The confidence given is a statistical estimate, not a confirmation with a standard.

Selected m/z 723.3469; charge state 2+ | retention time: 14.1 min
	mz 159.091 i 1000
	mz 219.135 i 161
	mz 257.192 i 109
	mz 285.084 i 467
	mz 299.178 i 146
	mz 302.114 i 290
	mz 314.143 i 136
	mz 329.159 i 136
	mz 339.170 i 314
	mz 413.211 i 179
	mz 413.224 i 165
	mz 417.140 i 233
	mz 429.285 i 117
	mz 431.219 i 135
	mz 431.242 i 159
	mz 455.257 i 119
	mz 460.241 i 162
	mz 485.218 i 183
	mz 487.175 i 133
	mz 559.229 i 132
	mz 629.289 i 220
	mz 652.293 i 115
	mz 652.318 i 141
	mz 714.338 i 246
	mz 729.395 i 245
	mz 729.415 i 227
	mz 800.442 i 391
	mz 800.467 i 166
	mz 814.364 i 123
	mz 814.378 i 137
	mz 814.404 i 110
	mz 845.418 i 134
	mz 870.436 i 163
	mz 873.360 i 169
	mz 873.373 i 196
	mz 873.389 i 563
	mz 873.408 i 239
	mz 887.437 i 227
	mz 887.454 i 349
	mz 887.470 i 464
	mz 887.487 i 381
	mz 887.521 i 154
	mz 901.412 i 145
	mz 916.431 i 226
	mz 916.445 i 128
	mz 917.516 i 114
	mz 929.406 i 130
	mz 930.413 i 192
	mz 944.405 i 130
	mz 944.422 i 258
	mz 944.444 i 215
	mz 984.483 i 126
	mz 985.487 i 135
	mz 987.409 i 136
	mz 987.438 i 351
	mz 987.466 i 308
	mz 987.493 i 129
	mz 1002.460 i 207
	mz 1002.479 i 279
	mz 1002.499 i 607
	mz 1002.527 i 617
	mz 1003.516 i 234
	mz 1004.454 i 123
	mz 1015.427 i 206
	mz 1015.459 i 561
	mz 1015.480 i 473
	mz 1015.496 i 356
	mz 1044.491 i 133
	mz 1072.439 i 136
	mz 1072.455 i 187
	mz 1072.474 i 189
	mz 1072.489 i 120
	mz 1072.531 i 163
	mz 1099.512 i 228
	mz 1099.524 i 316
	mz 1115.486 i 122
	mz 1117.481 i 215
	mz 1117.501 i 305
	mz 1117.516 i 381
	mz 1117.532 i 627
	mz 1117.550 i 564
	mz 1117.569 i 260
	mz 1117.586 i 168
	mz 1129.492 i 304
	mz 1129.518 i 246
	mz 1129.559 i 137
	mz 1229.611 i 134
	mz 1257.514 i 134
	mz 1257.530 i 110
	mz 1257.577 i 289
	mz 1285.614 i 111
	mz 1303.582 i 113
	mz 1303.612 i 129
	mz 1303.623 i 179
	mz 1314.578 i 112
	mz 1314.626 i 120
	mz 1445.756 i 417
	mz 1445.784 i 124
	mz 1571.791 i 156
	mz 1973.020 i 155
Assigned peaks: {"431.219": "y5+", "729.395": "y8+", "800.442": "y9+", "887.470": "y10+", "1002.499": "y11+", "1117.516": "y12+", "1303.612": "y13+", "652.293": "y13++", "329.159": "b3+", "873.389": "b8+", "944.422": "b9+", "1015.459": "b10+", "1072.474": "b11+", "1129.492": "b12+", "1257.577": "b13+", "629.289": "b13++", "1314.578": "b14+", "870.436": "y10-NH3+", "984.483": "y11-H2O+", "985.487": "y11-NH3+", "1099.512": "y12-H2O+", "1285.614": "y13-H2O+", "916.431": "a9+", "987.466": "a10+", "1044.491": "a11+", "714.338": "prec-H2O++", "314.143": "int(AGGQ)", "417.140": "int(WDD)", "159.091": "immonium W"}
Matches:
* AAWDDSARAAGGQGL (highly likely, 90%)
Chemical formula: C60H92N20O22 | Calculated mass: 1444.6695 Da | Error: +6.7 ppm | Bond coverage: 13 of 14 | Taxon: Homo sapiens | Measured neutral mass: 1444.679 Da

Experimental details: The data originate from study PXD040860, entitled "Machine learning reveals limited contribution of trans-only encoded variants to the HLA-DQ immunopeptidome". Material from Homo sapiens was analysed. Sample details: run type: fraction series; strain: IHW09090; material: HLA-homozygous B lymphoblastoid cells; medium: RPMI with 15% fetal bovine serum and sodium pyruvate; extract: HLA-DQ-bound peptides (SPVL3 antibody affinity eluate); fraction: RP-HPLC fraction 19. Protease digestion: not performed. The instrument was TripleTOF 5600.